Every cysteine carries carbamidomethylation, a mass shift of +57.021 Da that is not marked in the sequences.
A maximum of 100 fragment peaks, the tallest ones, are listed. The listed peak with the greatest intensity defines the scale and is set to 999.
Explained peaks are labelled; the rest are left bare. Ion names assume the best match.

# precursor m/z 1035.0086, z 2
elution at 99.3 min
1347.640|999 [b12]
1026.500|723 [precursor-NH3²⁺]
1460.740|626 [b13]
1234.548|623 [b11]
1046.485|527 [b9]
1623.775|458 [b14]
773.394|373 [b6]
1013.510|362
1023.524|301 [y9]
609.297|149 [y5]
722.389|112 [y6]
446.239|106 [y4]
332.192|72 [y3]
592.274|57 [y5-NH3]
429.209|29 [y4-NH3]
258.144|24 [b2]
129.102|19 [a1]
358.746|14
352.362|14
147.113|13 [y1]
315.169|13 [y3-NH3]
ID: [+43.0058]-ITFRPDSADGMLLYNGQK (prob. 0.85); alternatively other (prob. 0.15)
Modified residues: carbamylation on the N-terminus; Formula: C90H141N25O29S; Theoretical neutral mass: 2068.0048 Da; Share of listed intensity explained: 93%; Protein's organism: Homo sapiens; Observed mass: 2068.003 Da; Residues the ladder does not order: I1-T2, F3-D6, S7-D9, G10-M11, G16-Q17

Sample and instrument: The analysed material came from Homo sapiens. Conditions of this sample: clinical group: ovarian cancer metastasis; extract: ECM enrichment, urea solubilization, trypsin digest. Enzymatic digestion was performed using trypsin. The instrument used was Q Exactive.